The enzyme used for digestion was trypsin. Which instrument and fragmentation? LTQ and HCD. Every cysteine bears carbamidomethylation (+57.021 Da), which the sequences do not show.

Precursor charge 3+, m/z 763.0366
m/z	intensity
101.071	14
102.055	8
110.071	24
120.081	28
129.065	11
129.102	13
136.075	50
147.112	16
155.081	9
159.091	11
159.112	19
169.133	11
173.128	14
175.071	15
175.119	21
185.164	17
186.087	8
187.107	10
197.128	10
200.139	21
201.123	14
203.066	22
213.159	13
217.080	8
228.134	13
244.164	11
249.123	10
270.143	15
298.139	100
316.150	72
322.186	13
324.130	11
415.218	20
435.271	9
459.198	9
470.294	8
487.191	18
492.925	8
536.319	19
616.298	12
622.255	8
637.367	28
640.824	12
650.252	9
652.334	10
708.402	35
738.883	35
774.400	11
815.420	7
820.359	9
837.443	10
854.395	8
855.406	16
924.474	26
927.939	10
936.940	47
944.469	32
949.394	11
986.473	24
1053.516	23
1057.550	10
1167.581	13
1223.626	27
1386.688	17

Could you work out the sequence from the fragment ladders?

With a charge of 3+, the precursor at m/z 763.0366 amounts to 2286.088 Da as a neutral molecule.

y ladder, read from the C-terminal end, beginning with water plus a proton (19.018):
y1 175.119: +156.101 = R
y2 322.186: +147.067 = F
y3 435.271: +113.085 = L/I
y4 536.319: +101.048 = T
y5 637.367: +101.048 = T
y6 708.402: +71.035 = A
y7 837.443: +129.041 = E
y8 924.474: +87.031 = S
y9 1053.516: +129.042 = E
y11 1223.626: +170.110 = a gap (could be A + V, or G + L/I, in either order)
y12 1386.688: +163.062 = Y
Remainder from the last y ion to MH+: 900.41 = a gap, left open

b series (read from the N-terminus; start 1.007, a proton):
b2 203.066: +202.059 = a gap (could be A + M, or D + S, in either order)
b3 316.150: +113.084 = L/I
b4 415.218: +99.068 = V

Given the precursor mass, the b ion at 415.218 and the y ion at 1386.688 break bonds that are 486.20 apart: a gap, left open

Putting the steps together: <gap 202.059>LV<gap 486.20>Y<gap 170.110>ESEATTLFR. This is not a full sequence. L = Leu or Ile.

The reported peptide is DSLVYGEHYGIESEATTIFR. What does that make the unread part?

Gap 202.059 -> DS (202.059)
Gap 486.20 -> YGEH (486.186)
Gap 170.110 -> GI (170.106)
The whole peptide comes to 2286.080 Da, against 2286.088 measured.

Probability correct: 99%
Fragment ions:
| m/z | ion |
|---|---|
| 175.119 | y1 |
| 322.186 | y2 |
| 435.271 | y3 |
| 536.319 | y4 |
| 637.367 | y5 |
| 708.402 | y6 |
| 837.443 | y7 |
| 924.474 | y8 |
| 1053.516 | y9 |
| 1223.626 | y11 |
| 1386.688 | y12 |
| 855.406 | y15++ |
| 936.940 | y16++ |
| 986.473 | y17++ |
| 203.066 | b2 |
| 316.150 | b3 |
| 415.218 | b4 |
| 927.939 | y16-H2O++ |
| 298.139 | b3-H2O |
| 175.071 | a2 |
| 173.128 | int(SL-CO) |
| 185.164 | int(LV-CO) |
| 201.123 | int(SL) |
| 213.159 | int(LV) |
| 217.080 | int(ES) |
| 324.130 | int(GEH) |
| 487.191 | int(YGEH) |
| 102.055 | immonium E |
| 110.071 | immonium H |
| 120.081 | immonium F |
| 136.075 | immonium Y |